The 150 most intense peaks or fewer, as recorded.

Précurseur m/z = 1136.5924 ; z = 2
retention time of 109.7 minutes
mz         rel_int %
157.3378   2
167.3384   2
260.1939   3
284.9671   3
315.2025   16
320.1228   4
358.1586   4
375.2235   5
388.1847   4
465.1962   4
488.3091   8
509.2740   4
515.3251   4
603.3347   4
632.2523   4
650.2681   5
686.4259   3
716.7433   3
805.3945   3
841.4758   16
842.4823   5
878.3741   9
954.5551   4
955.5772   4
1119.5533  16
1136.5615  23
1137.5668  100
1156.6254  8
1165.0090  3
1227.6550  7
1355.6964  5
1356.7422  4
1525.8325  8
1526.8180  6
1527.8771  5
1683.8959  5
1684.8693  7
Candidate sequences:
1) FGDVGLSAGLQASDLPASASLPAK - high
Formula: C100H162N26O34
Precursor mass error: -1.9 ppm
Share of listed intensity explained: 25%
Bond coverage: 10 of 23
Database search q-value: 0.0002
Protein: Amino acid transporter heavy chain SLC3A2 (SLC3A2, P08195)
Precursor neutral mass: 2271.170 Da
Specificity: one end was not made by the enzyme
Residues whose order the peaks leave open: F1-D3, V4-L6, S7-A8, G9-L10, S13-D14, P16-A19, S20-L21, P22-K24
Identified fragments:
315.2025  y3+
515.3251  y5+
841.4758  y9+
954.5551  y10+
1156.6254  y12+
1227.6550  y13+
1355.6964  y14+
1525.8325  y16+
1683.8959  y18+
320.1228  b3+
842.4823  y9+ M+1

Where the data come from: The sample comes from Homo sapiens. Sample conditions: material: retinal pigment epithelium, organelle-enriched fraction; clinical group: early AMD (Minnesota Grading System stage 2). Proteins were digested with trypsin. Instrument: Orbitrap Fusion Lumos.